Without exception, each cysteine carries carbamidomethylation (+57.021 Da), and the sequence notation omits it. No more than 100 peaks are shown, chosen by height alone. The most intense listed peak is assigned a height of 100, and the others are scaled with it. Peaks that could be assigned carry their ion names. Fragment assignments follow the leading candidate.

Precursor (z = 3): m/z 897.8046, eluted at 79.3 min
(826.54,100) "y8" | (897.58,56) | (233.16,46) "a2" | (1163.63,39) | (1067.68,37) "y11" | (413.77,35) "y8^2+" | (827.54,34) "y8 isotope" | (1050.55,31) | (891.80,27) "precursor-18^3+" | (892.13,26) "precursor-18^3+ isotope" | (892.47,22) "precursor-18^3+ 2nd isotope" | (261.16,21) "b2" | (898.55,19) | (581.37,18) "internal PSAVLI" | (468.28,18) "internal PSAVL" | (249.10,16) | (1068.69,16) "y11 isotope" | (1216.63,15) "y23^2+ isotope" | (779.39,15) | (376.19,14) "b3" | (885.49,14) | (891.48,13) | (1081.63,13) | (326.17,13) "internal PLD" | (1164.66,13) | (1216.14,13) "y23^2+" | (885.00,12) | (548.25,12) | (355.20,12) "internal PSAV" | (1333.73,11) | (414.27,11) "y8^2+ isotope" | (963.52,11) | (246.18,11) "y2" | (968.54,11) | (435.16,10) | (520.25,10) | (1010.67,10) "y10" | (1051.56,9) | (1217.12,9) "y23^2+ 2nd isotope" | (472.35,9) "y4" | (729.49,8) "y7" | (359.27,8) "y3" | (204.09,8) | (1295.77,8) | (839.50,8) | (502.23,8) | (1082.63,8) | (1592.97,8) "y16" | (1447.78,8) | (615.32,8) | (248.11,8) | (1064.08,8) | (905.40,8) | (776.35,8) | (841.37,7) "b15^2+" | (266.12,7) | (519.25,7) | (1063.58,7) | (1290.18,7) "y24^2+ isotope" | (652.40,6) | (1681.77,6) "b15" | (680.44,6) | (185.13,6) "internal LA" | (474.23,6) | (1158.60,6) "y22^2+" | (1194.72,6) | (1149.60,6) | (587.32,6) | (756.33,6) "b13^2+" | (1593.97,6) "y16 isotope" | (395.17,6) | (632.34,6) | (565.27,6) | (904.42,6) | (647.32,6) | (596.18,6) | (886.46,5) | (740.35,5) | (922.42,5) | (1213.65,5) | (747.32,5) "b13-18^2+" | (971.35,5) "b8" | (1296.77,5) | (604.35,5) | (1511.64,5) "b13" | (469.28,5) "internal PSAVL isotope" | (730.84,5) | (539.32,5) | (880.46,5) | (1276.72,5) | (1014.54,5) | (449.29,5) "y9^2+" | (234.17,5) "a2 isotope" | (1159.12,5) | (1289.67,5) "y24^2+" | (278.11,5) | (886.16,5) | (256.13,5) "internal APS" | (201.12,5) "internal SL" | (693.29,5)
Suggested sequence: IFDSDDYDKPLDSLGLAPSAVLIVK [90%]
Formula: C123H195N27O40
Mass error: -5.0 ppm
Cleavages seen: 14 of 24
Protein match: UBX domain-containing protein 1 (PSYICH_LOCUS1578, A0A9P0CKE5)
Location: 305-329
Organism: Psylliodes chrysocephalus
Observed mass: 2690.392 Da

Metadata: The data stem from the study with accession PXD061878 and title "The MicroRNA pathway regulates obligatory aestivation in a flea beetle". Organism: Psylliodes chrysocephalus. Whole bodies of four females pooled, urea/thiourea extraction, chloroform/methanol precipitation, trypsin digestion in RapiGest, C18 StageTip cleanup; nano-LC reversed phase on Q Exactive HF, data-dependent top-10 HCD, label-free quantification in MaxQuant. Conditions of this sample: material: whole body, adult females (pool of 4). Digestion was done with trypsin. How were the ions fragmented? By HCD.